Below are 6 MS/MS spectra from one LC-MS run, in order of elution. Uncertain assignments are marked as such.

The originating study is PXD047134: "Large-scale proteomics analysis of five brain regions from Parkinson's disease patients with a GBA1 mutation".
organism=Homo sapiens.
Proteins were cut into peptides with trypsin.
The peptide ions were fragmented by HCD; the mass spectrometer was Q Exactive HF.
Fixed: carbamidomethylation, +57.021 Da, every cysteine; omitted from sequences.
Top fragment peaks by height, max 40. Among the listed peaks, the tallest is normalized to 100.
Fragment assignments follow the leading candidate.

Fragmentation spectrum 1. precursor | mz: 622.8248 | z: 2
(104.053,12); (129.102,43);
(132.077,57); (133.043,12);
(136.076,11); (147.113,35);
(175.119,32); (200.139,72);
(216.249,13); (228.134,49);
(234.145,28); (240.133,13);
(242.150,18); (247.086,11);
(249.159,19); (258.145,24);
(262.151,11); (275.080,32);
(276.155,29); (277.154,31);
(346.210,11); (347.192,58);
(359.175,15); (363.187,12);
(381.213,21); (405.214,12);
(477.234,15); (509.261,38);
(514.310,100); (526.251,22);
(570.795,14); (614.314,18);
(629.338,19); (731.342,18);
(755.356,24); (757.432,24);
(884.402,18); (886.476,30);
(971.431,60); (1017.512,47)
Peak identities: 104.053 is M immonium; 175.119 is y1; 200.139 is a2; 228.134 is b2; 240.133 is internal-EK-H2O; 258.145 is internal-EK; 359.175 is b3; 509.261 is y8++; 514.310 is y4; 614.314 is parent-NH3++; 629.338 is y5; 731.342 is b6; 757.432 is y6; 886.476 is y7; 1017.512 is y8
Peptide: NLMEKDPNKR - 99%
Modified residues: none | Molecular formula: C51H89N17O17S | Bonds covered: 6 of 9 | Protein: Calcium/calmodulin-dependent protein kinase type 1D (CAMK1D, Q8IU85)
Probably mixed in: NCSETQYESK, 2+, precursor 623.26. Ions: 147.113 is y1; 234.145 is y2; 275.080 is b2; 363.187 is y3; 526.251 is y4; 755.356 is y6; 884.402 is y7; 971.431 is y8

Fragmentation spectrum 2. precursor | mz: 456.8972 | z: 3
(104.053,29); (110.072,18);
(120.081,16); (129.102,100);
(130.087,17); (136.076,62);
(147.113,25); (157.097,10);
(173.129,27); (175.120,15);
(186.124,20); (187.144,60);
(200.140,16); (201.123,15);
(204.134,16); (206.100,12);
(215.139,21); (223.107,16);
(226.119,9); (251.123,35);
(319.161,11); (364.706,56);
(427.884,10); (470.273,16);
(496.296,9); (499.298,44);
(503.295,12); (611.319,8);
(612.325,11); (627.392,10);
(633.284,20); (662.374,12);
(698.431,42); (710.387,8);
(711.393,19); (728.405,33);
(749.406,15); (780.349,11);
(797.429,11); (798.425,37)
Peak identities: 110.072 is H immonium; 129.102 is y1-H2O; 130.087 is y1-NH3; 147.113 is y1; 157.097 is a2; 427.884 is y11+++
Peptide: SPENISHSEQLK - 60% or something else - 40%

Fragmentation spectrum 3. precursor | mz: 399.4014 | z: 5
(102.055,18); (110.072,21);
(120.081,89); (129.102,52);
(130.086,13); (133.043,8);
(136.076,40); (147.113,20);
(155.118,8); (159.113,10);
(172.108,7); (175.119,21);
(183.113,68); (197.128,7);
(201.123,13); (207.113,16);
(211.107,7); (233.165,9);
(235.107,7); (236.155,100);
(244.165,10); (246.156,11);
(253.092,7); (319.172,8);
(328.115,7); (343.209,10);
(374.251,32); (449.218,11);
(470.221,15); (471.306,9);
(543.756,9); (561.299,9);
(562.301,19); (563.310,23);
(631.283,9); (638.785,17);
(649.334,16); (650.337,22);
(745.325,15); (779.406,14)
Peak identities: 102.055 is a1; 120.081 is F immonium; 129.102 is y1-H2O; 130.086 is y1-NH3; 136.076 is Y immonium; 147.113 is y1; 201.123 is a2; 211.107 is b2-H2O; 236.155 is y4++; 328.115 is internal-PDD; 374.251 is y3; 471.306 is y4
Peptide: EVEEYKNFRPDDPARK - 60% or something else - 40%

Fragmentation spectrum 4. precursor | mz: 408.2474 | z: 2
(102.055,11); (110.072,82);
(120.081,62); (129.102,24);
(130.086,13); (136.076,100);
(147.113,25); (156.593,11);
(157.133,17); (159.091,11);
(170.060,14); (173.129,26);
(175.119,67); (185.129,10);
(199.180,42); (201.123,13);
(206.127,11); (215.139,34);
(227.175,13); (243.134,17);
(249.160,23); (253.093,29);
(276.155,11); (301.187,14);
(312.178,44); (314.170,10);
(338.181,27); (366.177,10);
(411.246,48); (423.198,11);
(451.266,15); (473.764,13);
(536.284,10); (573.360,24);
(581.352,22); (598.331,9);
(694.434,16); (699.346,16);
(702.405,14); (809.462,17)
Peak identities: 102.055 is E immonium; 129.102 is y1-H2O; 130.086 is y1-NH3; 147.113 is y1; 215.139 is a2; 243.134 is b2; 276.155 is y2; 314.170 is b3; 573.360 is y5; 702.405 is y6
Peptide: LEALLEK - 90%
Modified residues: none | Molecular formula: C37H66N8O12 | Bonds covered: 5 of 6
Probably mixed in: YLHDLGIVHR, 3+, precursor 408.23. Ions: 175.119 is y1; 312.178 is y2; 411.246 is y3; 581.352 is y5; 694.434 is y6; 699.346 is b6; 809.462 is y7

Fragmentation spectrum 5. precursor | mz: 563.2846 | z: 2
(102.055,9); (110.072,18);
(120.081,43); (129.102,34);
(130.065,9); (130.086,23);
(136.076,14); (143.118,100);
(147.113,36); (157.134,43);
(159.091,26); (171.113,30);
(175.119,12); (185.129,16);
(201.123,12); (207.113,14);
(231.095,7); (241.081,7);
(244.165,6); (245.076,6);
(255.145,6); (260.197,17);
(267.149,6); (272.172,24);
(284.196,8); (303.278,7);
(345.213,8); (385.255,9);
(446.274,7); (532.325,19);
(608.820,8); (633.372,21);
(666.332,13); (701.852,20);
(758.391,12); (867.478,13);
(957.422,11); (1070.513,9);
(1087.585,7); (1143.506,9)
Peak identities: 102.055 is a1; 120.081 is F immonium; 175.119 is y1; 231.095 is a2; 241.081 is b2-H2O; 255.145 is y2-NH3; 272.172 is y2; 385.255 is y3; 532.325 is y4; 633.372 is y5; 867.478 is y7
Peptide: EESFTFIPR - 99%
Modified residues: none | Molecular formula: C52H76N12O16 | Bonds covered: 6 of 8 | Protein: Guanylate cyclase soluble subunit alpha-2 (GUCY1A2, P33402)

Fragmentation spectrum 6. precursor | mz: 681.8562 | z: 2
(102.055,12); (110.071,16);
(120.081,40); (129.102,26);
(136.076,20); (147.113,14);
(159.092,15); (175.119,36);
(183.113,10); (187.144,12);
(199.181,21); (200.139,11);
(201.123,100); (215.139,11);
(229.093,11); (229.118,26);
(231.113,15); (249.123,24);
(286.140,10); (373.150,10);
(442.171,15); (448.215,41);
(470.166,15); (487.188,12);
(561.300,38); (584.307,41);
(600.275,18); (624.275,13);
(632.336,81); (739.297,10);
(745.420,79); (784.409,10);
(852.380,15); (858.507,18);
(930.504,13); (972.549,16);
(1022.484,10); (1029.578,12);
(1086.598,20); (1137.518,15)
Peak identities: 102.055 is a1; 120.081 is F immonium; 175.119 is y1; 229.093 is internal-NN; 249.123 is a2; 373.150 is b3-H2O; 448.215 is y4; 561.300 is y5; 600.275 is b5-H2O; 632.336 is y6; 745.420 is y7; 858.507 is y8; 972.549 is y9; 1086.598 is y10
Peptide: EFNNLLALGTDR - 99%
Modified residues: none | Molecular formula: C59H95N17O20 | Bonds covered: 8 of 11 | Protein: Liprin-alpha-4 (PPFIA4, O75335)